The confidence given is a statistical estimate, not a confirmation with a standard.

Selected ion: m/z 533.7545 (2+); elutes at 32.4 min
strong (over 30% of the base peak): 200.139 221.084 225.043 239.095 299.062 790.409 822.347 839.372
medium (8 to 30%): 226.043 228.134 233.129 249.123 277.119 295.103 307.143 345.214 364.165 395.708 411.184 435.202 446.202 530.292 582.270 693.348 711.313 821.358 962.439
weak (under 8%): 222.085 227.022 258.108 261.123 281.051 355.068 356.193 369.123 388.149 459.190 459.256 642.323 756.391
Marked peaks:
200.139 → a2
822.347 → y7-NH3
839.372 → y7
364.165 → y3
711.313 → y6
249.123 → int. EF-CO
582.270 → y5
435.202 → y4
228.134 → b2
307.143 → y2
821.358 → y7-H2O
277.119 → int. EF
411.184 → y7-H2O^2+
258.108 → int. QE
356.193 → b3
Matches:
* NIQEFAGC[Carbamidomethyl]K, 0.99
PTMs: carbamidomethylation on C8
Monoisotopic mass: 1065.4913 Da
Error: +2.9 ppm
Observed mass: 1065.494 Da
Cleavage: one end was not made by the enzyme
Order not fixed by the main ion series: N1-I2, C8-K9

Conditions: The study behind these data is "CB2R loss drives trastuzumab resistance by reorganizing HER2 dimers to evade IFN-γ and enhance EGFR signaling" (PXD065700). Species: Homo sapiens. HEK293T cells stably expressing HER2, HA-tagged CB2R, or both, and wild-type cells, were used in co-immunoprecipitation proteomics to find proteins that interact with each receptor alone or with the HER2-CB2R heterodimer. The work belongs to a study of how CB2R loss drives trastuzumab resistance in HER2+ breast cancer. Recorded for this sample: strain: HEK293T; material: cells; genotype: HER2 overexpression. The sample was digested using trypsin. Recorded with HCD fragmentation (instrument: Q Exactive).